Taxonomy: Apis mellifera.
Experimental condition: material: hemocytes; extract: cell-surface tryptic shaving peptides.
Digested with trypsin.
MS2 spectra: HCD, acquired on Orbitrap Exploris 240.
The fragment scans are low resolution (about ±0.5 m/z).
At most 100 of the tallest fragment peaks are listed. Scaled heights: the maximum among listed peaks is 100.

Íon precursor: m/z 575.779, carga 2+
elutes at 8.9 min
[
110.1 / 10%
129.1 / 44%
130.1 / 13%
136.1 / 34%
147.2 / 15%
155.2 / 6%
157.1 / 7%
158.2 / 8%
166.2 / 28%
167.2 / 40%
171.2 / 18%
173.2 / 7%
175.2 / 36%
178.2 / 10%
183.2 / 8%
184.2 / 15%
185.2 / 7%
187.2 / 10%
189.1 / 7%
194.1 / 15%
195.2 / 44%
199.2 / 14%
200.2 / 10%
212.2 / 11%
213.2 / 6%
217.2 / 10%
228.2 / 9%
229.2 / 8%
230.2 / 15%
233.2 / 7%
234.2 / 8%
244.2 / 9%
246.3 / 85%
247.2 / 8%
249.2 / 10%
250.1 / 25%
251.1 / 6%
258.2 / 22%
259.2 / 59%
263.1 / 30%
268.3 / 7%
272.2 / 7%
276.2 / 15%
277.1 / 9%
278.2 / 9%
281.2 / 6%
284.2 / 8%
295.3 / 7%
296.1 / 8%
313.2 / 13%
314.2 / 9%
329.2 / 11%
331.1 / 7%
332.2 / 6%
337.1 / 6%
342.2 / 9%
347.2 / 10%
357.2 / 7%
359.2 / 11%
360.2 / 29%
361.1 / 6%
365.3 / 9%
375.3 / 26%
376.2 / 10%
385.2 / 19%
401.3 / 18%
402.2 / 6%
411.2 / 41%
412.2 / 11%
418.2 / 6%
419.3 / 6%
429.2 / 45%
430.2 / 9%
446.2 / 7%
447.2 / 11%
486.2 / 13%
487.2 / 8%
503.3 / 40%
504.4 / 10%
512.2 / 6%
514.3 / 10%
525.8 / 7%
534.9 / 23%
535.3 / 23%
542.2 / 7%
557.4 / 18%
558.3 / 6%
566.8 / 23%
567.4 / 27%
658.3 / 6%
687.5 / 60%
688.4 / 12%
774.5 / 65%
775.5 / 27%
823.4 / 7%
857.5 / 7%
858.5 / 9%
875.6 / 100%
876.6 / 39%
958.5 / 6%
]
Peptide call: QM[Oxidation]TSIAQEAR
Certainty: 99%
Also possible: none found
Calculated monoisotopic mass: 1149.5448 Da
Explained intensity: 43%
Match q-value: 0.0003
Protein's organism: Apis mellifera
Annotated peaks: 158.2: y1-NH3 | 175.2: y1 | 228.2: y2-H2O | 246.3: y2 | 258.2: b2-H2O | 259.2: b2-NH3 | 276.2: b2 | 357.2: y3-H2O | 359.2: b3-H2O | 360.2: b3-NH3 | 361.1: b3-NH3 isotope | 375.3: y3 | 376.2: y3 isotope | 446.2: b4-H2O | 447.2: b4-NH3 | 503.3: y4 | 504.4: y4 isotope | 566.8: precursor-H2O^2+ | 687.5: y6 | 688.4: y6 isotope | 774.5: y7 | 775.5: y7 isotope | 857.5: y8-H2O | 858.5: y8-NH3 | 875.6: y8 | 876.6: y8 isotope | 958.5: b9-H2O